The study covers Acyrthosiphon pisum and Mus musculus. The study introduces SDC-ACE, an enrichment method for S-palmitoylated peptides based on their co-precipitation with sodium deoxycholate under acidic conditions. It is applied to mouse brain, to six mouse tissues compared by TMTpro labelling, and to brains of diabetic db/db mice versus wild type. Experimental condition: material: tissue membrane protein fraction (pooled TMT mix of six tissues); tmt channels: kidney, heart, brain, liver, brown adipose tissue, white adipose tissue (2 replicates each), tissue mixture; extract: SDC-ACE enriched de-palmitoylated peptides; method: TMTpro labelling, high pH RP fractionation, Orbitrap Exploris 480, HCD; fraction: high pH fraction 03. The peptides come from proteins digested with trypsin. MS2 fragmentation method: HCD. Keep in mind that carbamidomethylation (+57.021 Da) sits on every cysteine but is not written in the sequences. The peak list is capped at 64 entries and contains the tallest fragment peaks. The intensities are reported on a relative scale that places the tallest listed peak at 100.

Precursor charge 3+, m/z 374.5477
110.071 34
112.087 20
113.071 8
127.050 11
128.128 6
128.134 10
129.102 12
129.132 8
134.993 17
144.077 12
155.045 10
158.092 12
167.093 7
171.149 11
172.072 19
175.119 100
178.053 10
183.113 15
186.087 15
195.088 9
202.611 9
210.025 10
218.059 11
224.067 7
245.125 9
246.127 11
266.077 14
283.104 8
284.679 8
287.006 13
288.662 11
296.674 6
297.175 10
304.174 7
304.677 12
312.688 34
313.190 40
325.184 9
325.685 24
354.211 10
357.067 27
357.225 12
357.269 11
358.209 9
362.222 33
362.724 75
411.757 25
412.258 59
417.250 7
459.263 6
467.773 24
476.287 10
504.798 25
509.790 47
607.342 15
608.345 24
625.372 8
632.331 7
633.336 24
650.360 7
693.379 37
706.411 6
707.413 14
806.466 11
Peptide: NGQVVGHVRR
Confidence: confident
Molecular formula: C46H80N20O13 | Error: -0.1 ppm | Share of listed intensity explained: 29% | Backbone bonds with an ion: 5 of 9 | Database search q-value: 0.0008 | Source protein: Sarcosine dehydrogenase, mitochondrial (Sardh, Q99LB7) | Observed mass: 1120.621 Da
Fragment assignments: imm(H) (110.071), imm(R-NH3) (112.087), a2 (144.077), b2-NH3 (155.045), y1-NH3 (158.092), b2 (172.072), y1 (175.119), b3-NH3 (283.104), y5-NH3(2+) (304.174), y5(2+) (312.688), y6(2+) (362.222), y7(2+) (411.757), y5-NH3 (607.342), y6-NH3 (706.411)